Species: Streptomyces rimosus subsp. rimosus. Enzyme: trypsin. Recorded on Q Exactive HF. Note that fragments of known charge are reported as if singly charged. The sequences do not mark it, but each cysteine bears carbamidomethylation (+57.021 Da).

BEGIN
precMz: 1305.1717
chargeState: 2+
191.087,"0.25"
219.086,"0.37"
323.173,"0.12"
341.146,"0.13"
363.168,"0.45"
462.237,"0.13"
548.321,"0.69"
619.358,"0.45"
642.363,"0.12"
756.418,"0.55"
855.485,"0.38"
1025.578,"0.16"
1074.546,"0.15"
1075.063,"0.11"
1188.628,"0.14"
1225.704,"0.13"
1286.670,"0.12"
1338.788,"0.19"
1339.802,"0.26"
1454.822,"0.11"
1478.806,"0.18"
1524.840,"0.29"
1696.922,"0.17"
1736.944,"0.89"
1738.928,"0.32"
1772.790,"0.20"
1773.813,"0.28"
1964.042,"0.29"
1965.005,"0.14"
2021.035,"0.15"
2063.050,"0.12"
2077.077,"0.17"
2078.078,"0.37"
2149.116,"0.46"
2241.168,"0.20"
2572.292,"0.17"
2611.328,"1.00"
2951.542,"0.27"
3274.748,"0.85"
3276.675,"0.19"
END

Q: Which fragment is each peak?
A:
* 341.146 = int. GGPE
* 363.168 = b3
* 462.237 = b4
* 548.321 = y4
* 619.358 = y5
* 756.418 = y6
* 855.485 = y7
* 1025.578 = y9
* 1074.546 = y21^2
* 1225.704 = y11
* 1338.788 = y12
* 1339.802 = y12+i
* 1524.840 = y14
* 1736.944 = y16
* 2077.077 = y20
* 2078.078 = y20+i

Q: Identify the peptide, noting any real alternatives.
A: YAQVAGGPEPDADLSLAVVHAPYLR
Confidence: 99%

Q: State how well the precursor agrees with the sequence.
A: Calculated m/z 1305.1716 implies an error of +0.1 ppm.

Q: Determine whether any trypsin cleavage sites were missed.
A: Missed sites: 0.

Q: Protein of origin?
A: Phosphodiesterase YaeI (SRIMR7_17860, A0ABY3Z2P6), residues 200 to 224.